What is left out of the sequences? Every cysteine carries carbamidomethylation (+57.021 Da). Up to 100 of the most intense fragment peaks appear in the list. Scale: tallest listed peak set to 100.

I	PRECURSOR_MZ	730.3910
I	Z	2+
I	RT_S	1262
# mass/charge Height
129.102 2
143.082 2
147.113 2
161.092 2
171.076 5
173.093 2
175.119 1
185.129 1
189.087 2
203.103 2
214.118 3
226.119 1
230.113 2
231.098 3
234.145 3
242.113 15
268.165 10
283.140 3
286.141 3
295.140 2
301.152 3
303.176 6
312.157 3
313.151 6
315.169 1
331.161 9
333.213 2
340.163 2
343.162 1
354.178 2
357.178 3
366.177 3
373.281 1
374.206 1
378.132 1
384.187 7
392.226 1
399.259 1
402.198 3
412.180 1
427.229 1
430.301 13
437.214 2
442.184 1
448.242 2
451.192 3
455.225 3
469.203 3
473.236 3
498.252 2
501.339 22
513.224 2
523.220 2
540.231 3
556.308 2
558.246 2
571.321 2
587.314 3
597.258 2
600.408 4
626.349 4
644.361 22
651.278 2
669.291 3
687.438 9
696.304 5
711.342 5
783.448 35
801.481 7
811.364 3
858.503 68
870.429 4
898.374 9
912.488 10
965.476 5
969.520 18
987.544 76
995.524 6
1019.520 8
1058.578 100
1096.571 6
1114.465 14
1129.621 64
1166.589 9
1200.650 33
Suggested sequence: TSAAAAEGNSVAGIIK
Match probability: 99%
Formula: C61H106N18O23
Monoisotopic mass: 1458.7678 Da
Matched intensity: 65%
Protein: Mitochondrial ATP synthase subunit ASA6 (PPAR00522_LOCUS7081, E6PBK8)
Neutral mass: 1458.767 Da
Stretches of unproven order: T1-S2
Annotation: 129.10 [y1-H2O], 143.08 [AA internal], 147.11 [y1], 161.09 [a2], 171.08 [b2-H2O], 189.09 [b2], 214.12 [AAA internal], 230.11 [SAA internal], 242.11 [b3-H2O], 283.14 [NSV-H2O internal], 301.15 [NSV internal], 313.15 [b4-H2O], 331.16 [b4], 343.16 [AAAE internal], 373.28 [y3], 384.19 [b5-H2O], 402.20 [b5], 430.30 [y4], 455.23 [b6-H2O], 473.24 [b6], 501.34 [y5], 556.31 [y12-H2O++], 600.41 [y6], 687.44 [y7], 801.48 [y8], 858.50 [y9], 987.54 [y10], 1058.58 [y11], 1129.62 [y12], 1200.65 [y13]
Probably co-isolated: ATLIADM(ox)SSNFCSKPVDVSK, charge 3, m/z 729.35; its peaks: 173.09 [b2], 234.15 [y2], 333.21 [y3], 399.26 [b4], 448.24 [y4], 644.36 [y6], 1019.52 [y9], 1166.59 [y10]

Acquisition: The sample under study is from Polytomella sp. SAG 198.80. The proteins were cleaved with trypsin. Which instrument? Q Exactive HF.